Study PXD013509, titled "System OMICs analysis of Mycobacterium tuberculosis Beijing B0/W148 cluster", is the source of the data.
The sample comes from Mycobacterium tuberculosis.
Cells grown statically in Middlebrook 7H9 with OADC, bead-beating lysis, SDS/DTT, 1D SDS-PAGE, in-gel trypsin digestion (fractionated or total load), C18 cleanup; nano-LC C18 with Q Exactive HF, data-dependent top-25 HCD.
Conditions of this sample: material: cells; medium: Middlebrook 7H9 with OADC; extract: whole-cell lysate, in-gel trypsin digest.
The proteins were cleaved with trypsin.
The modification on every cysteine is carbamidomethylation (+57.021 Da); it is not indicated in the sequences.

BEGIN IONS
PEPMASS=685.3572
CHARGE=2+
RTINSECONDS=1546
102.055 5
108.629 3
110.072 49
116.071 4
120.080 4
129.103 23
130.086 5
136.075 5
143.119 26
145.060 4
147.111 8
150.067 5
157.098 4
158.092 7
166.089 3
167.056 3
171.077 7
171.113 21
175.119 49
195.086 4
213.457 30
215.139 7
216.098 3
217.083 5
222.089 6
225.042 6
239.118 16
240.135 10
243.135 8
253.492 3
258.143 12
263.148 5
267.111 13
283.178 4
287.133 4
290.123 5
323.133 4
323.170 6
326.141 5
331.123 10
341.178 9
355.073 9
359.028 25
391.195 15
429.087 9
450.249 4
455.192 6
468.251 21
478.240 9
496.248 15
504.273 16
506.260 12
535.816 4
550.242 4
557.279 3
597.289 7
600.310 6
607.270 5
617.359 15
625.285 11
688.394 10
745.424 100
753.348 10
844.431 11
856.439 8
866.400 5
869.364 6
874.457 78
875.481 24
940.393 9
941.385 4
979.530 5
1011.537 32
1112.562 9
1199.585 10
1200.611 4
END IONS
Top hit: GLSTHEGALLSER
Confidence: 99%
Competing matches: none close
Modified residues: none
Chemical formula: C57H96N18O21
Precursor mass error: +0.1 ppm
Explained intensity: 62%
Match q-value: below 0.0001
Protein match: Alanine dehydrogenase (ald, P9WQB1)
Location: 342-354
Taxon: Mycobacterium tuberculosis
Residues the ladder does not order: G1-L2, S11-E12
Matched peaks:
ion	m/z
y1 +R	175.12
y3 +SE	391.20
y4 +L	504.27
y5 +L	617.36
y6 +A	688.39
y7 +G	745.42
y8 +E	874.46
y9 +H	1011.54
y9++	506.26
y10 +T	1112.56
y11 +S	1199.59
y11++	600.31
b2 +GL	171.11
b3 +S	258.14
b5 +TH	496.25
b6 +E	625.29
b8 +GA	753.35
b10 +LL	979.53
y1-NH3	158.09
y2-NH3	287.13
y8-H2O	856.44
b3-H2O	240.14
b4-H2O	341.18
b5-H2O	478.24
b6-H2O	607.27
a2	143.12
a5	468.25
imm(E)	102.06
imm(H)	110.07